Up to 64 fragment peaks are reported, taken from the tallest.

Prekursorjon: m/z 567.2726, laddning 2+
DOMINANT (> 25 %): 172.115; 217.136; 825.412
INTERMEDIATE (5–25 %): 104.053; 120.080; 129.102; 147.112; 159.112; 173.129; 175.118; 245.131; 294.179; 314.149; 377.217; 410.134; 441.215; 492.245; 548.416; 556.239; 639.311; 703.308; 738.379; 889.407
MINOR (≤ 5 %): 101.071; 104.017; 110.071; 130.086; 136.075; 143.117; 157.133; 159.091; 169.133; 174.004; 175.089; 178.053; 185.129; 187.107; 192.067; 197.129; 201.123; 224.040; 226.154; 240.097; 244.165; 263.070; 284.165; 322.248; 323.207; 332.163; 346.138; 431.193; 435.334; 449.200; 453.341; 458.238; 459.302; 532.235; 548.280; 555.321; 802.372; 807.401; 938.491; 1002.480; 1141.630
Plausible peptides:
- MISVFDM[Oxidation]FK | 99%
Chemical formula: C52H80N10O14S2
Theoretical neutral mass: 1132.5297 Da
Error: +0.8 ppm
Observed mass: 1132.531 Da
Assignments:
* 104.053 = M immonium
* 120.080 = F immonium
* 129.102 = y1-H2O
* 130.086 = y1-NH3
* 147.112 = y1
* 159.112 = SV-CO internal
* 173.129 = IS-CO internal
* 187.107 = SV internal
* 201.123 = IS internal
* 217.136 = a2
* 245.131 = b2
* 263.070 = DM[Oxidation] internal
* 294.179 = y2
* 314.149 = b3-H2O
* 332.163 = b3
* 377.217 = y3-CH4SO
* 410.134 = FDM[Oxidation] internal
* 441.215 = y3
* 449.200 = SVFD internal
* 492.245 = y4-CH4SO
* 556.239 = y4
* 639.311 = y5-CH4SO
* 703.308 = y5
* 738.379 = y6-CH4SO
* 802.372 = y6
* 825.412 = y7-CH4SO
* 889.407 = y7
* 938.491 = y8-CH4SO
* 1002.480 = y8

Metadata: The digest was prepared with trypsin. Mass spectrometer: Q Exactive HF.